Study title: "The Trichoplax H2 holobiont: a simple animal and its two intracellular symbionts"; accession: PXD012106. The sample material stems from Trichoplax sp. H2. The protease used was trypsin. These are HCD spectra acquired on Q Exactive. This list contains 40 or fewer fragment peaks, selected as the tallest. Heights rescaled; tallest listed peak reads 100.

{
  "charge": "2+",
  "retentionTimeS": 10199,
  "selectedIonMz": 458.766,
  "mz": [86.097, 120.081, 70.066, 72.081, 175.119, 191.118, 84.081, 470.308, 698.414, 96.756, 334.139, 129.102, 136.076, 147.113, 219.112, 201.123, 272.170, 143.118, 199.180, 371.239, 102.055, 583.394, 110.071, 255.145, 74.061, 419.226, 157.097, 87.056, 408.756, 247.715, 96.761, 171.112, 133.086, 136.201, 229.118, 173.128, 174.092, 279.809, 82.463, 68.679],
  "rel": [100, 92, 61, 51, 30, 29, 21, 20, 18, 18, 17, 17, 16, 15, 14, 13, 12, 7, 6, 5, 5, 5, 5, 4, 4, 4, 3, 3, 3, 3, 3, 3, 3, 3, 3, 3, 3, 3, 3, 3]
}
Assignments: 70.066 P immonium | 72.081 V immonium | 86.097 L/I immonium | 120.081 F immonium | 175.119 y1 | 191.118 a2 | 201.123 internal-DI-CO | 219.112 b2 | 229.118 internal-DI | 255.145 y2-NH3 | 272.170 y2 | 334.139 b3 | 371.239 y3 | 470.308 y4 | 583.394 y5 | 698.414 y6
Shortlist: {"FADIVVPR": 0.99}
Modifications: none
Elemental formula: C43H69N11O11
Theoretical neutral mass: 915.5178 Da
Explained intensity: 75%
Cleavages seen: 6 of 7
Measured neutral mass: 915.517 Da
Residues whose order the peaks leave open: F1-A2